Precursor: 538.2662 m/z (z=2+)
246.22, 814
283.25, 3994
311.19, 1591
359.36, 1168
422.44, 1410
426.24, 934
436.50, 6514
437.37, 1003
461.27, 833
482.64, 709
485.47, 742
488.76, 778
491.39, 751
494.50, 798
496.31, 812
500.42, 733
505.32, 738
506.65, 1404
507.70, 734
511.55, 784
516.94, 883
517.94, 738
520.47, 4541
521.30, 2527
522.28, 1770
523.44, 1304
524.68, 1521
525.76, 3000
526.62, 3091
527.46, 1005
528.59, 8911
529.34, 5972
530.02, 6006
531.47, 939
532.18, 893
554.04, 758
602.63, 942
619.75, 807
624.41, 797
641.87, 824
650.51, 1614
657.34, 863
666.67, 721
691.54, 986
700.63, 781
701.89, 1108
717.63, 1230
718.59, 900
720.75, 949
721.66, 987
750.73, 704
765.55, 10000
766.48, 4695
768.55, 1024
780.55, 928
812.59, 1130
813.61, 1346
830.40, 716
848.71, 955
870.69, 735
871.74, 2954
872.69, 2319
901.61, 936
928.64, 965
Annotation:
- y2 +AR, 246.22
- y3 +I, 359.36
- y5 +QY, 650.51
- y6 +D, 765.55
- y7 +Y, 928.64
- b2 +FY, 311.19
- b3 +D, 426.24
- b6 +QYI, 830.40
- b7 +A, 901.61
- y4-NH3, 505.32
- b6-H2O, 812.59
- a2, 283.25
- y6 iso1, 766.48
Match: FYDQYIAR
Confidence in the match: 0.99
Mods: none
Formula: C51H70N12O14
Calculated monoisotopic mass: 1074.5134 Da
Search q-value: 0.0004
Observed mass: 1074.518 Da
Order not fixed by the main ion series: Q4-Y5

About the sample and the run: Sampled organism(s): Selaginella moellendorffii. The sample: run type: fraction series; material: green tissue; extract: native protein extract, size exclusion chromatography; fraction: SEC fraction 05. Digestion of the proteins employed trypsin. Measured on Orbitrap Fusion Lumos. Expect fragment mass errors of up to 0.5 m/z.